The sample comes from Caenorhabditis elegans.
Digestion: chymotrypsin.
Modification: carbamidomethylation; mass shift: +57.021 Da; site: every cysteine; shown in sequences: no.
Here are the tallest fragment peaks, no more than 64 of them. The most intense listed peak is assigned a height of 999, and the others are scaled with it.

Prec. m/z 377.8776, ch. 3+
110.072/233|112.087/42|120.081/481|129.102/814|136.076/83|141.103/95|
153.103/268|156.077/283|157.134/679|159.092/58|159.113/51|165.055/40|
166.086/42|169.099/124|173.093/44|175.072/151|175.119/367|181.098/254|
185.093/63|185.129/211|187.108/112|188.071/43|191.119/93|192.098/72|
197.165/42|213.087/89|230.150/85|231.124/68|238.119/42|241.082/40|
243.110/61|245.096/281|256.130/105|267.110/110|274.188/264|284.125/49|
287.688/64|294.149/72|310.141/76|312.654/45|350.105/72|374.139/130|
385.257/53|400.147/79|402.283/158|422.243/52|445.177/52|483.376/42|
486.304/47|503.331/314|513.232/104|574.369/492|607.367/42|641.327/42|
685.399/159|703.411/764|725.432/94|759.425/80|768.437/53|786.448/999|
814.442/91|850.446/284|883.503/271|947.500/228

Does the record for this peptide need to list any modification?
Yes (oxidation on M4).

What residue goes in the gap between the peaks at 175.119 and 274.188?
Taking the difference yields 99.069, in agreement with valine (V), residue mass 99.068.

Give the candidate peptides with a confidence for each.
LAPM(ox)EATKVR (0.99)

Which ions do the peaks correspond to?
112.09 R-NH3 immonium
157.13 a2
175.12 y1
185.13 b2
274.19 y2
287.69 y5 2+
374.14 PM(ox)E internal
385.26 y3-NH3
402.28 y3
445.18 APM(ox)E internal
486.30 y4-NH3
503.33 y4
574.37 y5
685.40 y6-H2O
703.41 y6
786.45 y7-CH4SO
850.45 y7
883.50 y8-CH4SO
947.50 y8

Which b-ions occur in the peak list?
b2.

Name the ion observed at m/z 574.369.
Identity of m/z 574.369: y5 - the last 5 residues (ATKVR), charge 1+.

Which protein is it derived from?
Phosphate carrier protein, mitochondrial (F01G4.6, P40614), residues 158 to 167 (other genes whose proteins hold it: 1).